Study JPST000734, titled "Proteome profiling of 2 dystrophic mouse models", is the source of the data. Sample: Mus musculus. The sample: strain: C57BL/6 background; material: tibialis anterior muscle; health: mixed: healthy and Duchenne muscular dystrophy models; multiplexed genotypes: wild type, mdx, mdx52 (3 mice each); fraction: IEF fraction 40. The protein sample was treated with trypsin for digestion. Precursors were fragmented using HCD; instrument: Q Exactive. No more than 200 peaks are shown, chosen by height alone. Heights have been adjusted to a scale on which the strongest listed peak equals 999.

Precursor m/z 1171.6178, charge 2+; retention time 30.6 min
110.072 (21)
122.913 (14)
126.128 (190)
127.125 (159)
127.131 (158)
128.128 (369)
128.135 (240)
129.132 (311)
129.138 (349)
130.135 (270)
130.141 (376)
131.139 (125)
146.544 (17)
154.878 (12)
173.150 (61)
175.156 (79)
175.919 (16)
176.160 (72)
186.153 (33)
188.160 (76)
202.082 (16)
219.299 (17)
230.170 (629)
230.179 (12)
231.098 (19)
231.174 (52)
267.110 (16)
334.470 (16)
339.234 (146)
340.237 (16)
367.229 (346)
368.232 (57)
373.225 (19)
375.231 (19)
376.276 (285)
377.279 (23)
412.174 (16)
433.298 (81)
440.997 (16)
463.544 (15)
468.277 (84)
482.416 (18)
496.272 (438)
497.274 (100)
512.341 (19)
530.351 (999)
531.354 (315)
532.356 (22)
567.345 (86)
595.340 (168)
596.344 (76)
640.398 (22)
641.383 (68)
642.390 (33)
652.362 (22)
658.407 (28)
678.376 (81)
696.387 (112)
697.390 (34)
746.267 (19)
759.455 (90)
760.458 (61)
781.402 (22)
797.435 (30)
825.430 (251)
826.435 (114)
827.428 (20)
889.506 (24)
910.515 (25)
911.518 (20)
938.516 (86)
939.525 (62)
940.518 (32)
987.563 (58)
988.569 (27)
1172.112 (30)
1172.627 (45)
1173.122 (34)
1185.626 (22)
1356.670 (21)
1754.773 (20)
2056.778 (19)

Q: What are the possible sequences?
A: {"(+229.16)-HEVTEISNTDVETQPGK(+229.16)": "confident"}

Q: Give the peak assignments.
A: 376.28 y1, 433.30 y2, 530.35 y3, 658.41 y4, 759.46 y5, 987.56 y7, 367.23 b1, 496.27 b2, 595.34 b3, 696.39 b4, 825.43 b5, 938.52 b6, 512.34 y3-H2O, 640.40 y4-H2O, 641.38 y4-NH3, 1185.63 y9-H2O, 678.38 b4-H2O, 339.23 a1, 468.28 a2, 567.35 a3, 797.44 a5, 910.52 a6, 202.08 SN internal, 231.10 TE internal, 110.07 imm H, 230.17 whole tag, 126.13 tag reporter, 127.13 tag reporter, 127.13 tag reporter, 128.13 tag reporter, 128.14 tag reporter, 129.13 tag reporter, 129.14 tag reporter, 130.14 tag reporter, 130.14 tag reporter, 131.14 tag reporter, 231.17 whole tag iso1, 340.24 a1 iso1, 368.23 b1 iso1, 377.28 y1 iso1, 497.27 b2 iso1, 531.35 y3 iso1, 532.36 y3 iso2, 596.34 b3 iso1, 642.39 y4-NH3 iso1, 697.39 b4 iso1, 760.46 y5 iso1, 826.44 b5 iso1, 911.52 a6 iso1, 939.53 b6 iso1, 988.57 y7 iso1